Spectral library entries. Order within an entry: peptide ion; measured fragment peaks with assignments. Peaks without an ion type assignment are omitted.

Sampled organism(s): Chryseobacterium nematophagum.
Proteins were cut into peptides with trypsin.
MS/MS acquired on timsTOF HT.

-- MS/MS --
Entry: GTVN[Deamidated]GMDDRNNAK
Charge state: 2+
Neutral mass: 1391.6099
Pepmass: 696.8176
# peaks
602.34;1 [y5]
687.81;3 [prec-H2O^2+]
717.37;2 [y6]
832.39;1 [y7]
963.42;1 [y8]
1002.44;1 [y9-H2O]
1020.46;8 [y9]
1117.45;1 [y10-H2O]
1135.49;11 [y10]
1217.52;1 [y11-NH3]
1218.52;1 [y11-NH3 isotope]
1234.55;7 [y11]
1392.62;100 [prec]
Match confidence: 99%

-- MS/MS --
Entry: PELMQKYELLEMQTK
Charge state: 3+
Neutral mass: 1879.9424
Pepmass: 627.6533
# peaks
248.16;2 [y2]
293.11;3 [internal YE]
340.19;6 [b3]
358.21;5 [y3-H2O]
445.73;2 [b7^2+]
490.20;2 [internal EMQT]
507.26;11 [y4]
618.29;2 [y5-H2O]
621.97;3 [prec-NH3^3+]
636.30;13 [y5]
641.83;6 [y10^2+]
727.39;4 [b6]
749.39;20 [y6]
771.39;7 [y12^2+]
818.92;4 [y13-H2O^2+]
862.47;16 [y7]
872.43;2 [b7-H2O]
890.44;3 [b7]
973.50;3 [y8-H2O]
991.52;19 [y8]
1132.57;9 [b9]
1154.57;12 [y9]
1392.71;10 [y11-H2O]
1541.78;16 [y12]
1636.85;9 [y13-H2O]
1654.85;46 [y13]
1765.90;11 [y14-H2O]
1783.90;28 [y14]
1880.96;100 [prec]
Match confidence: 99%

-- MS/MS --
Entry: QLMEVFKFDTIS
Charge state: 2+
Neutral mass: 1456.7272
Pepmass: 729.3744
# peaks
242.15;6 [b2]
261.09;9 [internal ME]
356.16;16 [b3-NH3]
360.16;10 [internal MEV]
373.19;12 [b3]
484.23;13 [b4-H2O]
485.21;28 [b4-NH3]
492.24;11 [internal KFDT]
502.23;19 [b4]
538.27;7 [internal FKFD]
560.78;10 [b9-H2O^2+]
582.28;32 [y5]
584.28;26 [b5-NH3]
601.30;22 [b5]
710.37;47 [y6]
731.35;10 [b6-NH3]
839.44;10 [y7-H2O]
840.42;4 [y7-NH3]
857.44;100 [y7]
956.51;39 [y8]
1006.51;8 [b8-NH3]
1023.53;7 [b8]
1067.54;11 [y9-H2O]
1085.55;42 [y9]
1120.55;12 [b9-H2O]
1216.59;62 [y10]
1221.59;20 [b10-H2O]
1222.59;31 [b10-NH3]
1334.69;11 [b11-H2O]
1352.69;5 [b11]
Match confidence: 99%